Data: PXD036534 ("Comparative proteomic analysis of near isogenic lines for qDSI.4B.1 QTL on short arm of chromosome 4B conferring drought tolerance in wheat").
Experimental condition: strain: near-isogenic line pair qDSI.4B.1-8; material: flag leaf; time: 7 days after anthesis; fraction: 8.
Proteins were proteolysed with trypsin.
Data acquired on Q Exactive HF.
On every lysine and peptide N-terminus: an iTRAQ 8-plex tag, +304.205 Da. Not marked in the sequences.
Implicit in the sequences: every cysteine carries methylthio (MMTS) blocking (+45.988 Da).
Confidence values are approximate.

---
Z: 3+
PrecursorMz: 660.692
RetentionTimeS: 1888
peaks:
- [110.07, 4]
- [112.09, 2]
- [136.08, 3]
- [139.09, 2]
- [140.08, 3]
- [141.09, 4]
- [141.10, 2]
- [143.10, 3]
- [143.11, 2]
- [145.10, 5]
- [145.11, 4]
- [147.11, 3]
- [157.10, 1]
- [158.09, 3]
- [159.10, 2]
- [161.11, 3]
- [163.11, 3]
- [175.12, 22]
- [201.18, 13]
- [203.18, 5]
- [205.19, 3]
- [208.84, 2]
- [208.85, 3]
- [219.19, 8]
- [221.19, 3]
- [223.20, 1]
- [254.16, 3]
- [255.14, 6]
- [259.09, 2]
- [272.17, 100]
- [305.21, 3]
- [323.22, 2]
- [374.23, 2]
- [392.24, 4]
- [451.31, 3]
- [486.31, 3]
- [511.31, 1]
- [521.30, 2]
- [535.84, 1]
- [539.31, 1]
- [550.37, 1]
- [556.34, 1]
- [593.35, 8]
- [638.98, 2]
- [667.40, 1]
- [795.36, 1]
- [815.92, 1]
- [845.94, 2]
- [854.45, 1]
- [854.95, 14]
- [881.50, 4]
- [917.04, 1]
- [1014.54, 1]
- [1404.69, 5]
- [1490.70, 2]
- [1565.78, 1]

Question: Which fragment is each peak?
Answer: 112.09 = imm. R-NH3, 136.08 = imm. Y, 158.09 = y1-NH3+, 175.12 = y1+, 254.16 = y2-H2O+, 255.14 = y2-NH3+, 272.17 = y2+, 305.21 = tag ion, 392.24 = b1+, 486.31 = b3++, 511.31 = a2+, 521.30 = b2-H2O+, 535.84 = b4++, 539.31 = b2+, 593.35 = b5++, 795.36 = y7+, 845.94 = b10-H2O++, 854.95 = b10++

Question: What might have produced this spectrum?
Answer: SFKVDGTSYDPR - near certain, 99%